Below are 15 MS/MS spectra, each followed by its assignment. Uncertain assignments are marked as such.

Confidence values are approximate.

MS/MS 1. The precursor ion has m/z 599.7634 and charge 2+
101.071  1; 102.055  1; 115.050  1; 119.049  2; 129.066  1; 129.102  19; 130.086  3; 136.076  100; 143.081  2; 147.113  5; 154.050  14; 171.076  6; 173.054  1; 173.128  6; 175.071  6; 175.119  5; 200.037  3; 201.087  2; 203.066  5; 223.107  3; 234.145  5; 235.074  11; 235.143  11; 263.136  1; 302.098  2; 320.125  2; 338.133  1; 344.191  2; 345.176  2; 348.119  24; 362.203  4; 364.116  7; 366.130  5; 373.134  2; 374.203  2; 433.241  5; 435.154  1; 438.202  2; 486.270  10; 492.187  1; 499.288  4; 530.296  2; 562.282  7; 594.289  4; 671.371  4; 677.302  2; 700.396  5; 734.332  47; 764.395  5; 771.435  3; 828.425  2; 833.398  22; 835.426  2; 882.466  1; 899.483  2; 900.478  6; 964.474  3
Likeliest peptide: M[Oxidation]SEHFM[Oxidation]GLSK 65%
Assigned peaks:
- y1, 147.113
- y2, 234.145
- b2, 235.074
- b3, 364.116
- y1-H2O, 129.102
- y1-NH3, 130.086
- b2-CH4SO, 171.076
- E immonium, 102.055

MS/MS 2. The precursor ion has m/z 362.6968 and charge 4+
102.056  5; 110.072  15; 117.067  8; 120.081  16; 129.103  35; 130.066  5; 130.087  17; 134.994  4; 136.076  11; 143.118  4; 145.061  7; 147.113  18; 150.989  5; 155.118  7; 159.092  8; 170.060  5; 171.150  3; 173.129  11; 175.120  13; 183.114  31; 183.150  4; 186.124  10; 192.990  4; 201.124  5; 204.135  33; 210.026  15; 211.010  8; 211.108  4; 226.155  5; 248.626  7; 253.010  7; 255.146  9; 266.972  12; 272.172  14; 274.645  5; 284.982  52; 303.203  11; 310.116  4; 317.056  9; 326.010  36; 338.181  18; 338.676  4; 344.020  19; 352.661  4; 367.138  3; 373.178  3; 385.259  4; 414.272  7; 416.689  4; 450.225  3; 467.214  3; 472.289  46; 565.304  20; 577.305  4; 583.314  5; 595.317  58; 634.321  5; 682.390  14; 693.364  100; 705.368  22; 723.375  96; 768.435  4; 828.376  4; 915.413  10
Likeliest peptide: LSGGDHIHAGTVVGK 90%
Modifications: none
Bond coverage: 5 of 14
Protein match: Ribulose bisphosphate carboxylase large chain (rbcL, O03042)
Assigned peaks:
- y1, 147.113
- y2, 204.135
- y3, 303.203
- y8, 768.435
- b2, 201.124
- y1-H2O, 129.103
- y1-NH3, 130.087
- y2-H2O, 186.124
- b2-H2O, 183.114
- a2, 173.129
- H immonium, 110.072

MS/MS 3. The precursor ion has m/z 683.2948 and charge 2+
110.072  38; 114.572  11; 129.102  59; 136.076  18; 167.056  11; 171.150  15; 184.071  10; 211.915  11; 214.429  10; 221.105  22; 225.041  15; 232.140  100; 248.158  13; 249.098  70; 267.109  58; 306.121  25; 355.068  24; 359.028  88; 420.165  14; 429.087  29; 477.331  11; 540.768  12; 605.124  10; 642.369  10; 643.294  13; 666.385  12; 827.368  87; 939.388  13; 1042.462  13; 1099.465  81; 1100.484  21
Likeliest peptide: EHGNTPGYYDGR 90%
Modifications: none
Bond coverage: 4 of 11
Assigned peaks:
- y2, 232.140
- y7, 827.368
- y9, 1042.462
- b2, 267.109
- b2-H2O, 249.098
- b3-H2O, 306.121
- b4-H2O, 420.165
- H immonium, 110.072
- Y immonium, 136.076

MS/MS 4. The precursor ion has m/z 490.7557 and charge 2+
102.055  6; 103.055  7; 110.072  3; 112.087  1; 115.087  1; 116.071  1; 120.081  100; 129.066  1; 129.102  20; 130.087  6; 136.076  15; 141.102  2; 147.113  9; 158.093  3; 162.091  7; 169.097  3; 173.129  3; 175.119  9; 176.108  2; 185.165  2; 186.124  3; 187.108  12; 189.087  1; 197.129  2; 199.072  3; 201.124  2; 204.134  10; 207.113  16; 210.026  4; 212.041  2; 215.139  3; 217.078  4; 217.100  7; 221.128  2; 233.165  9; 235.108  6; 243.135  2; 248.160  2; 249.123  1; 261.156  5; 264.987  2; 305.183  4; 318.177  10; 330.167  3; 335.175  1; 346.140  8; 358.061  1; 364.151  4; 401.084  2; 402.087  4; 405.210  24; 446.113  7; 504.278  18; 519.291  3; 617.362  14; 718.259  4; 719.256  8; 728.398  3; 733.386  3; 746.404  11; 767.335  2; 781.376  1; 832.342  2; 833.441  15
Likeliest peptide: FSEIVSGGGK 99%
Modifications: none
Bond coverage: 9 of 9
Assigned peaks:
- y1, 147.113
- y2, 204.134
- y3, 261.156
- y4, 318.177
- y5, 405.210
- y6, 504.278
- y7, 617.362
- y8, 746.404
- y9, 833.441
- b2, 235.108
- b3, 364.151
- y1-H2O, 129.102
- y1-NH3, 130.087
- y2-H2O, 186.124
- y2-NH3, 187.108
- y8-H2O, 728.398
- b2-H2O, 217.100
- b3-H2O, 346.140
- a2, 207.113
- internal-EI-CO, 215.139
- internal-EI, 243.135
- internal-SEI, 330.167
- E immonium, 102.055
- F immonium, 120.081

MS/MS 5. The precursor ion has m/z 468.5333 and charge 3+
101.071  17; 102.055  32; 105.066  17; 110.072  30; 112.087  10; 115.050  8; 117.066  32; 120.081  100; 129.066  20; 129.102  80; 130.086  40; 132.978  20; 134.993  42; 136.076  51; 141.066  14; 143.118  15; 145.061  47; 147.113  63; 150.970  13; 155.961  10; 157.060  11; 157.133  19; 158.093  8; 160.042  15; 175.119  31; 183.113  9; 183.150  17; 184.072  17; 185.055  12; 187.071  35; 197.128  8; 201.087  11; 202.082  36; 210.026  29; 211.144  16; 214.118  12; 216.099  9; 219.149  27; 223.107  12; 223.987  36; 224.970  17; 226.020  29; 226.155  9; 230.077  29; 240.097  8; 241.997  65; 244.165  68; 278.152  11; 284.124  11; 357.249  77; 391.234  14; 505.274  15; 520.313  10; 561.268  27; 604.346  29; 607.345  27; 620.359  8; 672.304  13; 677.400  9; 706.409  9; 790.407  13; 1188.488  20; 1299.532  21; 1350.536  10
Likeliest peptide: NTDHEERDEMK 90%
Modifications: none
Bond coverage: 3 of 10
Assigned peaks:
- y1, 147.113
- y2, 278.152
- y9, 1188.488
- b2, 216.099
- y1-H2O, 129.102
- y1-NH3, 130.086
- E immonium, 102.055
- H immonium, 110.072
- R-NH3 immonium, 112.087

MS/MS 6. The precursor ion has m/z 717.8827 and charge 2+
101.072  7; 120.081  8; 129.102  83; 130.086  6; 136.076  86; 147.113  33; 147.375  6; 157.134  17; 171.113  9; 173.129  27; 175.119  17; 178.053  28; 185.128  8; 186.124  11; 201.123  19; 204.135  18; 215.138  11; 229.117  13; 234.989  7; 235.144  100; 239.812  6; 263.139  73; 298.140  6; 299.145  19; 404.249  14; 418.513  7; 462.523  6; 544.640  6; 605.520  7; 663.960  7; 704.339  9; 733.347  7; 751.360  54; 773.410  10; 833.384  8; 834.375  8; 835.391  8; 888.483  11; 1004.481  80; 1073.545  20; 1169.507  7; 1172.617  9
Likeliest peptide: VYVGQAQDGISAVK 90%
Modifications: none
Bond coverage: 5 of 13
Assigned peaks:
- y1, 147.113
- y4, 404.249
- y9, 888.483
- y11, 1073.545
- y12, 1172.617
- b2, 263.139
- y1-H2O, 129.102
- y1-NH3, 130.086
- a2, 235.144
- Q immonium, 101.072
- Y immonium, 136.076

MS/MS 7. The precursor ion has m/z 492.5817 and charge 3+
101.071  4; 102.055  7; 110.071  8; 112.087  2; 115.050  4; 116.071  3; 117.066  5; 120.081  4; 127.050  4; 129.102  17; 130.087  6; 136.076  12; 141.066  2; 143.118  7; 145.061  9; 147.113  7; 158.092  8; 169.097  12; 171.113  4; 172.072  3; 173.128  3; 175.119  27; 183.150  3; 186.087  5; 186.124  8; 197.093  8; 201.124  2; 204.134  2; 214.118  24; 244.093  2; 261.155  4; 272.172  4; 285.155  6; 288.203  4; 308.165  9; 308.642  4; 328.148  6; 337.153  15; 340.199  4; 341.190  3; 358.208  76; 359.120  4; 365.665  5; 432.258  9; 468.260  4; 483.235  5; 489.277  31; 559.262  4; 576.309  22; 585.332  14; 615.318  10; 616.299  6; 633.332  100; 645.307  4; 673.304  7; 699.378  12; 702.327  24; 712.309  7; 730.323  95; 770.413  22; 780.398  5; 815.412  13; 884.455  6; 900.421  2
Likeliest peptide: LNSDGSVGLSLEER 40% / GERILDMC[Carbamidomethyl]AAPGGK isolated at M+1 25%
The fragments do not clearly separate these candidates.
Assigned peaks (best match):
- y1, 175.119
- y5, 633.332
- b7, 673.304
- b8, 730.323
- y1-NH3, 158.092
- y5-H2O, 615.318
- y5-NH3, 616.299
- y5-H2O++, 308.165
- E immonium, 102.055
- R-NH3 immonium, 112.087

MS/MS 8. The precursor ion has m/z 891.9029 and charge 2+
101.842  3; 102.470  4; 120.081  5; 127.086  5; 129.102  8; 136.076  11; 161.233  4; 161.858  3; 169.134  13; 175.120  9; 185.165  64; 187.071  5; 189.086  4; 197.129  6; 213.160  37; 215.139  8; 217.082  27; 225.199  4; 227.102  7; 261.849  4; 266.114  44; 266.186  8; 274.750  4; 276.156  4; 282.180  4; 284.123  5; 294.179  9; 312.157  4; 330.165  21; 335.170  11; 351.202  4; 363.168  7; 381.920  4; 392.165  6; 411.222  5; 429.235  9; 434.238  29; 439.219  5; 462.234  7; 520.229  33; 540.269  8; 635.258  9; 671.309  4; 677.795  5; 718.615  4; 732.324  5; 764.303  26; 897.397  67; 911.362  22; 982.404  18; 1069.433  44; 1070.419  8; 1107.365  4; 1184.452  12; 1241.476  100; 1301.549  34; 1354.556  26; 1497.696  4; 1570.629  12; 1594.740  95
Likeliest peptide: VISELGDSAFEDQC[Carbamidomethyl]GR 99%
Modifications: carbamidomethylation on C14
Bond coverage: 12 of 15
Assigned peaks:
- y1, 175.120
- y3, 392.165
- y4, 520.229
- y5, 635.258
- y6, 764.303
- y7, 911.362
- y8, 982.404
- y9, 1069.433
- y10, 1184.452
- y11, 1241.476
- y12, 1354.556
- y12++, 677.795
- y14, 1570.629
- b2, 213.160
- b4, 429.235
- b3-H2O, 282.180
- b4-H2O, 411.222
- a2, 185.165
- internal-SE-CO, 189.086
- internal-SE, 217.082
- internal-ISE-H2O, 312.157
- internal-ISE, 330.165
- F immonium, 120.081

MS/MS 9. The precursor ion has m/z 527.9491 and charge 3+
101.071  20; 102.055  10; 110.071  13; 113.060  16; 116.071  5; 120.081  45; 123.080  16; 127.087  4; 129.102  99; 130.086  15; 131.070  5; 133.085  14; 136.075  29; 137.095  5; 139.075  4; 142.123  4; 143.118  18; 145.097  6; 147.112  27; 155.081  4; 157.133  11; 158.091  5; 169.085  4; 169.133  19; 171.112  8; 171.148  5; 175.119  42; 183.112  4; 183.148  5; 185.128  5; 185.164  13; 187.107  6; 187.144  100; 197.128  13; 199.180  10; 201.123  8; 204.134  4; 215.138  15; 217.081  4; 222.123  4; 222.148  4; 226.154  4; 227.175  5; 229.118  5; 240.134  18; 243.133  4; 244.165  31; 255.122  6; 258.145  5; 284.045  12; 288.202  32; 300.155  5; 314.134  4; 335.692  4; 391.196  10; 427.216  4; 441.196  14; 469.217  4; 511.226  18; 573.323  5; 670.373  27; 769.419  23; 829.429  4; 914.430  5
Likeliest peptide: TIEKPVEDPSELPK 90%
Modifications: none
Bond coverage: 5 of 13
Assigned peaks:
- y1, 147.112
- y2, 244.165
- y5, 573.323
- y6, 670.373
- y6++, 335.692
- b2, 215.138
- y1-H2O, 129.102
- y1-NH3, 130.086
- y2-H2O, 226.154
- b2-H2O, 197.128
- a2, 187.144
- internal-PSE, 314.134
- internal-PSEL, 427.216
- internal-PVED, 441.196
- E immonium, 102.055

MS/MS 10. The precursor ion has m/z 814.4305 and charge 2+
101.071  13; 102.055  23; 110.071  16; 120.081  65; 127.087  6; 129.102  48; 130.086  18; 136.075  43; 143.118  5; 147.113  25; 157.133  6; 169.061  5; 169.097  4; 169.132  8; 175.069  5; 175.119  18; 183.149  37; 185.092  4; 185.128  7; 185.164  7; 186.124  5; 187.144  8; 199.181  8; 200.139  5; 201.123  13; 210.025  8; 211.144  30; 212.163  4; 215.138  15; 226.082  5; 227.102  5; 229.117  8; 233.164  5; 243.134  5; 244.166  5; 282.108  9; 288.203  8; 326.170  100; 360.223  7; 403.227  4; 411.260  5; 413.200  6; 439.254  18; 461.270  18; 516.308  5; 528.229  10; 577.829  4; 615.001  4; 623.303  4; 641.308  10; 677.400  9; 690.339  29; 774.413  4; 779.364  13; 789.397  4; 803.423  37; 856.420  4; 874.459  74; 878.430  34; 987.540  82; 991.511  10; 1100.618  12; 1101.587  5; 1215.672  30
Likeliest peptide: DSPLDIIAINDTGGVK 99%
Modifications: none
Bond coverage: 9 of 15
Assigned peaks:
- y1, 147.113
- y4, 360.223
- y5, 461.270
- y7, 690.339
- y8, 803.423
- y9, 874.459
- y10, 987.540
- y11, 1100.618
- b4, 413.200
- b5, 528.229
- b6, 641.308
- y1-H2O, 129.102
- y1-NH3, 130.086
- b3-H2O, 282.108
- b6-H2O, 623.303
- a2, 175.069
- internal-PLD, 326.170
- internal-PLDI, 439.254

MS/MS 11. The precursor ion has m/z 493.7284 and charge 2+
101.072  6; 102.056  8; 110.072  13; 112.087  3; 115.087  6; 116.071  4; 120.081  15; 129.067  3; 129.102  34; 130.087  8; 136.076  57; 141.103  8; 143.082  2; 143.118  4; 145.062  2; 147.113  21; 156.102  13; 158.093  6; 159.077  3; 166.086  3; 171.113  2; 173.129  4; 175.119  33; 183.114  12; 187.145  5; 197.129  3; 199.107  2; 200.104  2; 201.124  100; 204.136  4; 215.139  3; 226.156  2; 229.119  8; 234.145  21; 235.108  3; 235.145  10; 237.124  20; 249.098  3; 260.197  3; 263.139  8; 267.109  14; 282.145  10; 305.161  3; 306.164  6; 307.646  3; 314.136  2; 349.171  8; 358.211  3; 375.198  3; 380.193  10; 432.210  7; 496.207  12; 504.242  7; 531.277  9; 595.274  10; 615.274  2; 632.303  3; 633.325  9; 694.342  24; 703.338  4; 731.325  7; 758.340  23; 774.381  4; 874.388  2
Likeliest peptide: DIYVM[Oxidation]DSK 99%
Modifications: oxidation on M5
Bond coverage: 6 of 7
Assigned peaks:
- y1, 147.113
- y2, 234.145
- y3, 349.171
- y4, 496.207
- y5, 595.274
- y6, 758.340
- b2, 229.119
- y1-H2O, 129.102
- y1-NH3, 130.087
- y4-CH4SO, 432.210
- y5-CH4SO, 531.277
- y6-CH4SO, 694.342
- a2, 201.124
- internal-YV-CO, 235.145
- internal-YV, 263.139
- Y immonium, 136.076

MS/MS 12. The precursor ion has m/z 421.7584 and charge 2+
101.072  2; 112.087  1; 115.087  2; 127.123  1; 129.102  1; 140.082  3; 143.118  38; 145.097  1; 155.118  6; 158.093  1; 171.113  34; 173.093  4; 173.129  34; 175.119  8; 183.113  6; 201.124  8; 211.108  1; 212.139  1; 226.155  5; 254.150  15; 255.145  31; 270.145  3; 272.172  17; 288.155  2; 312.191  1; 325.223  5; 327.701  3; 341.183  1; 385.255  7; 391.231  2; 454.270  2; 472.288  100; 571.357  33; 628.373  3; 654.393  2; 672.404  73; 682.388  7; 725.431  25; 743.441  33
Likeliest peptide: VATVSLPR 98%
Modifications: none
Bond coverage: 7 of 7
Protein match: Trypsin (P00761)
Assigned peaks:
- y1, 175.119
- y2, 272.172
- y3, 385.255
- y4, 472.288
- y5, 571.357
- y6, 672.404
- y7, 743.441
- b2, 171.113
- y1-NH3, 158.093
- y2-NH3, 255.145
- y6-H2O, 654.393
- y6-H2O++, 327.701
- y7-H2O, 725.431
- b3-H2O, 254.150
- a2, 143.118
- internal-AT-CO, 145.097
- internal-AT, 173.093
- internal-TV-CO, 173.129
- internal-TV-H2O, 183.113
- internal-TV, 201.124
- internal-TVS-H2O, 270.145
- internal-TVS, 288.155
- R-NH3 immonium, 112.087

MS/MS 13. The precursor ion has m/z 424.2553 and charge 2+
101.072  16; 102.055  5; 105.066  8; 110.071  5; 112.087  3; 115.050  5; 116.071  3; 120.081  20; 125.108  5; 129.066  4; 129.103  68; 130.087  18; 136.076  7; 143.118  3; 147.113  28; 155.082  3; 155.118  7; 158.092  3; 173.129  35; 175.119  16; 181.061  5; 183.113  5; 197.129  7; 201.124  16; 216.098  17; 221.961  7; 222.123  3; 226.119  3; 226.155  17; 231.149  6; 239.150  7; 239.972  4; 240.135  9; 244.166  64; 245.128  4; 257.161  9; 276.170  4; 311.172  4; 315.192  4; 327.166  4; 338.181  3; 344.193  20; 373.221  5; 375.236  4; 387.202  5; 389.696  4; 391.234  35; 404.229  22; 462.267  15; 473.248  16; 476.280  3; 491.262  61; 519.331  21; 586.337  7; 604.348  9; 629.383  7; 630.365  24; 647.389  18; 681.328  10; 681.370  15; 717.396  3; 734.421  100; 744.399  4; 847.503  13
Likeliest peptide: LSQKFPK 95%
Modifications: none
Bond coverage: 6 of 6
Protein match: Albumin (ALB, P02769)
Assigned peaks:
- y1, 147.113
- y2, 244.166
- y3, 391.234
- y4, 519.331
- y5, 647.389
- y6, 734.421
- b2, 201.124
- b5, 604.348
- y1-H2O, 129.103
- y1-NH3, 130.087
- y2-H2O, 226.155
- y3-H2O, 373.221
- y5-NH3, 630.365
- y6-NH3, 717.396
- b2-H2O, 183.113
- b3-H2O, 311.172
- b5-H2O, 586.337
- a2, 173.129
- parent, 847.503
- internal-SQ, 216.098
- internal-FP, 245.128
- internal-QK, 257.161
- internal-KF, 276.170
- internal-SQK, 344.193
- internal-QKF, 404.229
- internal-SQKF, 491.262
- Q immonium, 101.072
- F immonium, 120.081

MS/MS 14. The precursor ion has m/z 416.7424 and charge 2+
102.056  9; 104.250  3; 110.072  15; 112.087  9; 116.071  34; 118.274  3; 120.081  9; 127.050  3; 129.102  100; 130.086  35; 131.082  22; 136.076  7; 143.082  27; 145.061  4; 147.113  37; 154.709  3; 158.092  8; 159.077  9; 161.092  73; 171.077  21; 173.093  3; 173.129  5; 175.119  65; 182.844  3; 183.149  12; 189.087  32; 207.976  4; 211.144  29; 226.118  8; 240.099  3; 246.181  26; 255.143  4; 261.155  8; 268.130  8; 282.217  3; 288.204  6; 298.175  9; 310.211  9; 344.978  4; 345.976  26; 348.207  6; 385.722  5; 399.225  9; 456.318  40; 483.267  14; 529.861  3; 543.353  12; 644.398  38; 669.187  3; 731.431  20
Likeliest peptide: TSTSPIVK 95%
Modifications: none
Bond coverage: 6 of 7
Assigned peaks:
- y1, 147.113
- y2, 246.181
- y4, 456.318
- y5, 543.353
- y6, 644.398
- y7, 731.431
- b2, 189.087
- y1-H2O, 129.102
- y1-NH3, 130.086
- b2-H2O, 171.077
- a2, 161.092
- internal-SPI, 298.175
- internal-PIV, 310.211
- internal-TSPI, 399.225

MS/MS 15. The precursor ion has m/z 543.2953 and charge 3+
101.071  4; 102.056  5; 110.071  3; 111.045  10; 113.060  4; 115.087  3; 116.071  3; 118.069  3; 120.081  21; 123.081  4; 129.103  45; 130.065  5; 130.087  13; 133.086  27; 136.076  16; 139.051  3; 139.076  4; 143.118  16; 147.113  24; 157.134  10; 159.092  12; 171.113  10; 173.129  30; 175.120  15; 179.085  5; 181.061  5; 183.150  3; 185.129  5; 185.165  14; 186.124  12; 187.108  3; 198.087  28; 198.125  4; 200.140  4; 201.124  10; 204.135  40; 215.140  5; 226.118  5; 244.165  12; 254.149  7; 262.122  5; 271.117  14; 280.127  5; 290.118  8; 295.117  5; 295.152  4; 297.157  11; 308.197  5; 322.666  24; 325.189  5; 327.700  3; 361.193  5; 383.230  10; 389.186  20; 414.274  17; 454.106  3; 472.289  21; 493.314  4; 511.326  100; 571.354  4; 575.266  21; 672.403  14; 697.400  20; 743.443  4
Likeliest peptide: unassigned

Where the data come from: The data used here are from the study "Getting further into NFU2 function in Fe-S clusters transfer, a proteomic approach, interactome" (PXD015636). Sample organism: Arabidopsis thaliana. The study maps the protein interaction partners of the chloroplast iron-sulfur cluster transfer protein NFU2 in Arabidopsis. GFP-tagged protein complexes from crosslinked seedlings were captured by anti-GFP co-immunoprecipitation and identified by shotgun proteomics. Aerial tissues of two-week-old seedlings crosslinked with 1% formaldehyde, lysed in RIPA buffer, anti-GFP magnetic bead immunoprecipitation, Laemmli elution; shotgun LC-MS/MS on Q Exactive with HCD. Protease used: trypsin. These spectra were measured on Q Exactive. The peak lists were processed by MaxQuant, which moves fragments of known charge to their 1+ m/z.